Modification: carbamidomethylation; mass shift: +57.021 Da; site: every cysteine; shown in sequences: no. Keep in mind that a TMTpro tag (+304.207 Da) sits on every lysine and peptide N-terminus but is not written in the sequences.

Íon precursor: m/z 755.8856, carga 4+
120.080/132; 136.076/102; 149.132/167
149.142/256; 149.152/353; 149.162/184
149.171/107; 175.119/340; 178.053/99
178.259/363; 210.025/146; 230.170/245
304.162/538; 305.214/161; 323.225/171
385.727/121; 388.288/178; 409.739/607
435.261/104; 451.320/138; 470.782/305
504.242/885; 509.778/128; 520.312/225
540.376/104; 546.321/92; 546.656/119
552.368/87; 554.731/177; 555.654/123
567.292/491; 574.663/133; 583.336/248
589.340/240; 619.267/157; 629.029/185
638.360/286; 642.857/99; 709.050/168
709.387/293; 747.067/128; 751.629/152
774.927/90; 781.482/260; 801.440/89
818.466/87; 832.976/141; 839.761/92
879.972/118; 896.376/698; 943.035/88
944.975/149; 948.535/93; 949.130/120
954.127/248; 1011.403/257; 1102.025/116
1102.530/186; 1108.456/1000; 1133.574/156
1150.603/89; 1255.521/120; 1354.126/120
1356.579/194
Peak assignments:
175.119 → y1 +R
304.162 → y2 +E
504.242 → y4 +AE
619.267 → y5 +D
896.376 → y7 +NY
1011.403 → y8 +D
1108.456 → y9 +P
554.731 → y9++
1255.521 → y10 +F
1356.579 → y11 +T
1102.025 → y16++
818.466 → b4
409.739 → b4++
509.778 → b6++ +AE
1133.574 → b7 +D
567.292 → b7++
832.976 → b9++ +KV
555.654 → b9+++
589.340 → b10+++ +T
638.360 → b11+++ +F
709.050 → b13+++ +PD
747.067 → b14+++ +N
839.761 → b16+++ +YD
801.440 → b4-NH3
774.927 → b8-NH3++
751.629 → precursor-NH3++++
120.080 → immonium F
136.076 → immonium Y
305.214 → whole tag
709.387 → b13+++ isotope
1102.530 → y16++ isotope
Interpretation: IREDAEDKVTFPDNYDAEER (very high)
Molecular formula: C118[13C]14H204N30[15N]4O46
Calculated mass: 3019.5020 Da
Share of listed intensity explained: 60%
Bonds covered: 13 of 19
Protein match: Inactive ADP-ribosyltransferase ARH2 (Adprhl1, Q8BGK2)
Location: 236-255
Neutral mass: 3019.513 Da
Order not shown by the fragments: I1-D4, A5-E6, K8-V9, A17-E18

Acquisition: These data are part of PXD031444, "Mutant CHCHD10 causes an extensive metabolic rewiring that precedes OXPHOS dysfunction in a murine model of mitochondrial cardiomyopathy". The origin of the sample is Mus musculus. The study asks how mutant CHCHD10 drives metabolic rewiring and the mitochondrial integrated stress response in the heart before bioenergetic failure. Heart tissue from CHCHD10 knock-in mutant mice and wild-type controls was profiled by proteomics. The digesting enzyme was trypsin. The mass spectrometer used was Orbitrap Fusion Lumos, with HCD as the fragmentation method.